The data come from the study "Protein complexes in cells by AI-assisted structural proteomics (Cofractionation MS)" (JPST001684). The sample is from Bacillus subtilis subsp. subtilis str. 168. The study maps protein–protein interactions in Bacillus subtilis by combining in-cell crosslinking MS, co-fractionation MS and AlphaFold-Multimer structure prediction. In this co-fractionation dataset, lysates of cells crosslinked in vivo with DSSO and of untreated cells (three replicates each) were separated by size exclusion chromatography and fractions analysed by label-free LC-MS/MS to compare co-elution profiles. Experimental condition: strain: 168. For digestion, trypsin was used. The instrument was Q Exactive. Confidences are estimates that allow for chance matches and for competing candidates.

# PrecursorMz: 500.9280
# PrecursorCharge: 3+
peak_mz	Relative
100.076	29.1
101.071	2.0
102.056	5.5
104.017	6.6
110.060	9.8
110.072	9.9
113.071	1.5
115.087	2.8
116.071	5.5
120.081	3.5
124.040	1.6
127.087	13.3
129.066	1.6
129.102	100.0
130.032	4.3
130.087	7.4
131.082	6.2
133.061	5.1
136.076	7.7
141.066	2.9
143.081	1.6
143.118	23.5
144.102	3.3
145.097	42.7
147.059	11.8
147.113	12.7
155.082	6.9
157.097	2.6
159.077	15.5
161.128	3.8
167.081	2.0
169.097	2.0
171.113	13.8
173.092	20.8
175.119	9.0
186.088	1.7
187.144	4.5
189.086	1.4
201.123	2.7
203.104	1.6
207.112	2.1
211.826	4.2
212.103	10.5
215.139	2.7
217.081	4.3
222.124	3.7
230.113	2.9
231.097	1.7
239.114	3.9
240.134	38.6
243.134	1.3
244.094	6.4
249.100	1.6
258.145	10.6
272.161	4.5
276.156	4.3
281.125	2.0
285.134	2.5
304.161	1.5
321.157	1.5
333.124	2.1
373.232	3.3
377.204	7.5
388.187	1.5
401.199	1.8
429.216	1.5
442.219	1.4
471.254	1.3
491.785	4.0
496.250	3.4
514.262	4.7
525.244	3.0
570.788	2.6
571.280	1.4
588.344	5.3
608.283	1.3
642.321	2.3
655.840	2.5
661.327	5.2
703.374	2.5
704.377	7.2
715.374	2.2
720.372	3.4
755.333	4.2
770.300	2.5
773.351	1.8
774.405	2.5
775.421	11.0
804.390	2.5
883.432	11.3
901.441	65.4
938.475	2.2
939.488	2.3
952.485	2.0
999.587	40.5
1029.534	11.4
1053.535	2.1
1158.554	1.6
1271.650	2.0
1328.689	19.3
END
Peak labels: 147.11 [y1]; 276.16 [y2]; 377.20 [y3]; 514.26 [y4]; 661.33 [y5]; 804.39 [y6]; 901.44 [y7]; 1029.53 [y8]; 1271.65 [y10]; 1328.69 [y11]; 715.37 [y12++]; 173.09 [b2]; 230.11 [b3]; 129.10 [y1-H2O]; 130.09 [y1-NH3]; 258.15 [y2-H2O]; 496.25 [y4-H2O]; 883.43 [y7-H2O]; 442.22 [y7-H2O++]; 570.79 [y9-H2O++]; 571.28 [y9-NH3++]; 655.84 [y11-H2O++]; 155.08 [b2-H2O]; 212.10 [b3-H2O]; 145.10 [a2]; 272.16 [TGL internal]; 388.19 [PE(+14.02)F internal]; 525.24 [PE(+14.02)FH internal]; 755.33 [PE(+14.02)FHTE internal]; 102.06 [immonium E]; 110.07 [immonium H]; 120.08 [immonium F]
Likeliest peptide: ATGLEKPE(+14.02)FHTEK - strong, 90%
Formula: C67H105N17O22; Calculated mass: 1499.7620 Da; Mass error: +0.1 ppm; Explained intensity: 51%; Cleavages seen: 11 of 12; Protein: Uncharacterized zinc protease YmxG (ymxG, Q04805); Position in protein: 213-225; Neutral mass: 1499.762 Da; Order not fixed by the main ion series: L4-E5